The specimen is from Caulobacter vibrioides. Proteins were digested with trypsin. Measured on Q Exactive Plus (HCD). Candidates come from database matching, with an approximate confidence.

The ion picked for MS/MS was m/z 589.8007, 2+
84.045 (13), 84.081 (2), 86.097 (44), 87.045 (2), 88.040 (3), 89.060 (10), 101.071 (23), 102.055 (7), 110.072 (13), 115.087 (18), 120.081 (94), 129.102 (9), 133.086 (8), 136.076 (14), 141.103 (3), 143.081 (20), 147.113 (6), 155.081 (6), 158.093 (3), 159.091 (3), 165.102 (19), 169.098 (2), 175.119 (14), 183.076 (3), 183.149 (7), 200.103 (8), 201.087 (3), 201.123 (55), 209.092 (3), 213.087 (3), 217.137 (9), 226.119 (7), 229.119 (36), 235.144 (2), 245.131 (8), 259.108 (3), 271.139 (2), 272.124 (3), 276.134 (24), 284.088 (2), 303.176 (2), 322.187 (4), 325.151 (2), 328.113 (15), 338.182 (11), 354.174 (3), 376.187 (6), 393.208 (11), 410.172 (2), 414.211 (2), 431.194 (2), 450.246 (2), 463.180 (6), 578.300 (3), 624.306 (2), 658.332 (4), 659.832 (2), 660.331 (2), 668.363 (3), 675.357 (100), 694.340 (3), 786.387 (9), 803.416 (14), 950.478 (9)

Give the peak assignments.
mz,ion
675.357,y5
120.081,immonium F
201.123,a2
86.097,immonium L/I
229.119,b2
276.134,int FQ
101.071,immonium Q
803.416,y6
175.119,y1
84.045,immonium Q-NH3
338.182,y5^2
950.478,y7
786.387,y6-NH3
226.119,int QP
376.187,b3
322.187,y2
658.332,y5-NH3
578.300,y4
158.093,y1-NH3
88.040,a1
450.246,y3

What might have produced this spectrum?
DLFQPQQFR
Confidence: firm

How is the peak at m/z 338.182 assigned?
m/z 338.182 represents y5^2, namely the last 5 residues (PQQFR), charge 2+.

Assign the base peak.
Identity of m/z 675.357: y5 - the last 5 residues (PQQFR), charge 1+.